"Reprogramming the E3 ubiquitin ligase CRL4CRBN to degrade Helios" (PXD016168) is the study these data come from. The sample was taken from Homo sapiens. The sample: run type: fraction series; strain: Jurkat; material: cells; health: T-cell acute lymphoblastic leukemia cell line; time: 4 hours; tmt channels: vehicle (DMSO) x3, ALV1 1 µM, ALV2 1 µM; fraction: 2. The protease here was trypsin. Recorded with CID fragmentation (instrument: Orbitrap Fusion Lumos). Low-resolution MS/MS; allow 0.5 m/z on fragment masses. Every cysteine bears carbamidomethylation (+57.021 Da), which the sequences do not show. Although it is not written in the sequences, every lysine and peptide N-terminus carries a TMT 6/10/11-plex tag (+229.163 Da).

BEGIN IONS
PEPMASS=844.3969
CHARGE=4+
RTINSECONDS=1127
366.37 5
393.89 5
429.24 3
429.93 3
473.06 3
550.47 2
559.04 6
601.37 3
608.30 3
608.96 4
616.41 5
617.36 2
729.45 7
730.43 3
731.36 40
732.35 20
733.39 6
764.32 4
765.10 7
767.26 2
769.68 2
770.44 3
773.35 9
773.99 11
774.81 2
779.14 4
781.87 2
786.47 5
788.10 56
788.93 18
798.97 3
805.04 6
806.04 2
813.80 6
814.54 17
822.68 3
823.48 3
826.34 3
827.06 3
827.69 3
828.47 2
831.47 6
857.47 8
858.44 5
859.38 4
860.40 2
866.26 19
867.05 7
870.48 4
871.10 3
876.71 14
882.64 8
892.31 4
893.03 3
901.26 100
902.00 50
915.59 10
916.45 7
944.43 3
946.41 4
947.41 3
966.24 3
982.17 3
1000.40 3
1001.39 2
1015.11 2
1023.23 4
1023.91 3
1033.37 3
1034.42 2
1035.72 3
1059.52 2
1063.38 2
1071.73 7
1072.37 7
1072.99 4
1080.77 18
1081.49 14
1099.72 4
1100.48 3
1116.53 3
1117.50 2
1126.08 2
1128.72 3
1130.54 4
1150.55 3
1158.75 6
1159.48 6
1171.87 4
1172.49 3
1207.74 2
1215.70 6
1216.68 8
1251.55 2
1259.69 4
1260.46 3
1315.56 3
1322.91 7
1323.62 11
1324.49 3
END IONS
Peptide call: QGNSLGASDGVDNTVRPGDQGSSSQPNSEER, probability 0.99
Modifications: only the fixed ones
Elemental formula: C130[13C]4H217N44[15N]O57
Explained intensity: 45%
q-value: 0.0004
Protein match: Holliday junction recognition protein (HJURP, Q8NCD3)
Taxon: Homo sapiens
Observed mass: 3373.558 Da
Fragment annotation: b16^2 (901.26); y15^2 (788.10); y6 (731.36); y6 13C (732.35); y16^2 (866.26); y20^2 (1080.77); y26^2 (1323.62); y17^2 (915.59); b7 (857.47); b5 (729.45); b11 (1215.70); b6 (786.47); b7 13C (858.44); y8 (946.41); b5 13C (730.43); y9 (1033.37); b10 (1116.53); b8 (944.43); y8 13C (947.41); b10 13C (1117.50); b9 (1059.52); y9 13C (1034.42)